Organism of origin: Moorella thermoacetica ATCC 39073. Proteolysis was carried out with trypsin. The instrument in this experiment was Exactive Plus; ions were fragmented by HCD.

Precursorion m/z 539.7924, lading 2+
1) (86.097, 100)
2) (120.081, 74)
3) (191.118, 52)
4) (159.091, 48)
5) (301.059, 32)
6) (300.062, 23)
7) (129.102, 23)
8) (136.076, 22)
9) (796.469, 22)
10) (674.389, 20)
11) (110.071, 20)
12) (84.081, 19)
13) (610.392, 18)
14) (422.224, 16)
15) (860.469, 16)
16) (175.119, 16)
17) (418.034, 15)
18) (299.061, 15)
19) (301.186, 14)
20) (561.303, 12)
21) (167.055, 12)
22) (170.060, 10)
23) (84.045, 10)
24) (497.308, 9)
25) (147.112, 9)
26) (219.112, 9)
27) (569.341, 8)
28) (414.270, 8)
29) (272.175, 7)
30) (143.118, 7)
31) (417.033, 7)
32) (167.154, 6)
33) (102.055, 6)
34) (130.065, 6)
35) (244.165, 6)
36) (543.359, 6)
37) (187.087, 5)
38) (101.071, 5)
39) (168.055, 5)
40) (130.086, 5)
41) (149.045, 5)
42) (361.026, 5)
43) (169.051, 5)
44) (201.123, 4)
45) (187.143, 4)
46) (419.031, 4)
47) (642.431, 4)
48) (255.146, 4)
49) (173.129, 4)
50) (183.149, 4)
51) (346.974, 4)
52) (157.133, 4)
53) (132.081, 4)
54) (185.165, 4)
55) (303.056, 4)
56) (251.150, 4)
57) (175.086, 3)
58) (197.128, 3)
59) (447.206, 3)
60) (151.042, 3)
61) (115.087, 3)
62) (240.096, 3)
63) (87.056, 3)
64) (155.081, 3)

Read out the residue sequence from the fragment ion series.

Precursor (2+) at m/z 539.7924: neutral mass 1077.570 Da.

y series from the C-terminal end, starting value H2O + H+ (19.018):
y1 147.112: +128.094 = K
y2 244.165: +97.053 = P
y3 301.186: +57.021 = G
y4 414.270: +113.084 = L/I
y5 561.303: +147.033 = M(+15.99)
y6 674.389: +113.086 = L/I
y7 860.469: +186.080 = W
Subtract the last y ion from the whole peptide (MH+): 218.11 = a gap that could be A + F

Result: <218.11>WLM[Oxidation]LGPK, incomplete where a mass is shown. L = Leu or Ile.

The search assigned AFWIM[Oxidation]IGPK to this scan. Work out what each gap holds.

The gap of 218.11 is AF, calculated 218.106.
Peptide mass: 1077.568 Da (calculated).

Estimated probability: 0.99
Interpreted peaks:
- 84.081: Imm-K-17
- 86.097: Imm-L/I
- 120.081: Imm-F
- 129.102: y1-18
- 130.086: y1-17
- 147.112: y1
- 155.081: int(GP)
- 159.091: Imm-W
- 191.118: a2
- 219.112: b2
- 244.165: y2
- 301.186: y3
- 414.270: y4
- 422.224: y7-17^2
- 447.206: int(WIM[Oxidation])
- 497.308: y5-64
- 561.303: y5
- 610.392: y6-64
- 674.389: y6
- 796.469: y7-64
- 860.469: y7